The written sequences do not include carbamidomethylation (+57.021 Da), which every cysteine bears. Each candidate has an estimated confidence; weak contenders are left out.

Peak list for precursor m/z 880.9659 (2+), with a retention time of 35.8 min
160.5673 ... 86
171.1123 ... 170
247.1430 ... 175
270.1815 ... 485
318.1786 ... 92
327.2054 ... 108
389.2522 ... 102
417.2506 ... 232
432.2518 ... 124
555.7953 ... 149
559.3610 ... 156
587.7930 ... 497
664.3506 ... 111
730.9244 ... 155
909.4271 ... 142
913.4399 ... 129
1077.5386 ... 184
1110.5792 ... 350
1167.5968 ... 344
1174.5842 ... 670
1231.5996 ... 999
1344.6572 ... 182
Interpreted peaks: 171.11 is b(2); 247.14 is internal VF; 270.18 is b(3); 389.25 is a(4); 417.25 is b(4); 432.25 is y(4); 555.80 is y(12)-CH4SO++; 587.79 is y(12)++; 909.43 is y(9); 1077.54 is y(11); 1110.58 is y(12)-CH4SO; 1167.60 is y(13)-CH4SO; 1174.58 is y(12); 1231.60 is y(13); 1344.66 is y(14)
Possible peptides:
  GIVFLGPPATSM[Oxidation]AALGDK 90%
PTMs: oxidation on M12
Calculated monoisotopic mass: 1759.9179 Da
Matched intensity: 85%
Bonds covered: 8 of 17
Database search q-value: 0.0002
Order not fixed by the main ion series: G1-I2, P8-A9, T10-A14, L15-K18

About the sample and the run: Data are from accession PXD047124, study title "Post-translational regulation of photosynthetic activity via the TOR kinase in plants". The biological material was derived from Nicotiana benthamiana. Conditions of this sample: material: leaf; treatment: biotin labelling; extract: streptavidin enrichment of biotinylated proteins. The protease used was trypsin. Mass spectrometer: Q Exactive. Fragmentation method: HCD.